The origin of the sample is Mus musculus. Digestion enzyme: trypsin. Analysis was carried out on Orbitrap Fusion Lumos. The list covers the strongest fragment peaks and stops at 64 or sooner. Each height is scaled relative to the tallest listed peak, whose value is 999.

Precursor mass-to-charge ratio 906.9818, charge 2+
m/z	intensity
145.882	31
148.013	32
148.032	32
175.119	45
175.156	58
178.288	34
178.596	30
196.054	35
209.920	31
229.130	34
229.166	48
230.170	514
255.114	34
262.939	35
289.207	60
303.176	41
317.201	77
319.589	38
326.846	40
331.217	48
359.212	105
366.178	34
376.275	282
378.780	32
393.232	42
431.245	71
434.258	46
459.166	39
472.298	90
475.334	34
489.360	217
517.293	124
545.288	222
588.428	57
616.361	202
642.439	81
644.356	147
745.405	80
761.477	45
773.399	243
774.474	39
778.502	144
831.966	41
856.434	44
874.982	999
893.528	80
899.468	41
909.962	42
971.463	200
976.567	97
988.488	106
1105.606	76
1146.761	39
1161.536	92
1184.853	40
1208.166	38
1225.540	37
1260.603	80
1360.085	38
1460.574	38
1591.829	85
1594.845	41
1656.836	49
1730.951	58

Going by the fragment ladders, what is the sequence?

The precursor sits at m/z 906.9818 with charge 2+, so the neutral mass is 1811.949 Da.

y series | from C-terminus | start H2O + H+ (19.018):
y1 376.275: +357.257 = K(+229.16)
y2 489.360: +113.085 = L/I
y3 588.428: +99.068 = V
y4 778.502: +190.074 = W(+3.99)
y5 893.528: +115.026 = D
From the final y ion to the full peptide (MH+): 919.43 = a stretch of undetermined residues

b ions, from the N-terminus, starting at a proton (1.007):
b1 317.201: +316.194 = S with the terminal +229.16
b2 431.245: +114.044 = N
b3 545.288: +114.043 = N
b4 644.356: +99.068 = V
b5 773.399: +129.043 = E
b ion 1225.540: +452.141 = a stretch of undetermined residues
MH+ less water exceeds the last b ion by 569.41, corresponding to a stretch of undetermined residues

Across the two ladders, b 773.399 to the complement of y 893.528: 147.04 = M(+15.99)

The match is the peptide [+229.1629]-SNNVEM[+15.9949]DW[+3.9949]VLK[+229.1629]. Its calculated mass is 1811.949 Da. Caveat: nothing in these steps tells L from I.

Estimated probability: 0.90
Annotated peaks: 376.28 y1; 489.36 y2; 588.43 y3; 778.50 y4; 893.53 y5; 317.20 b1; 431.25 b2; 545.29 b3; 644.36 b4; 773.40 b5; 1225.54 b8; 761.48 y4-NH3; 976.57 y6-CH4SO; 1105.61 y7-CH4SO; 856.43 b6-CH4SO; 971.46 b7-CH4SO; 1161.54 b8-CH4SO; 1260.60 b9-CH4SO; 289.21 a1; 517.29 a3; 616.36 a4; 745.41 a5; 874.98 p-CH4SO 2+; 230.17 intact tag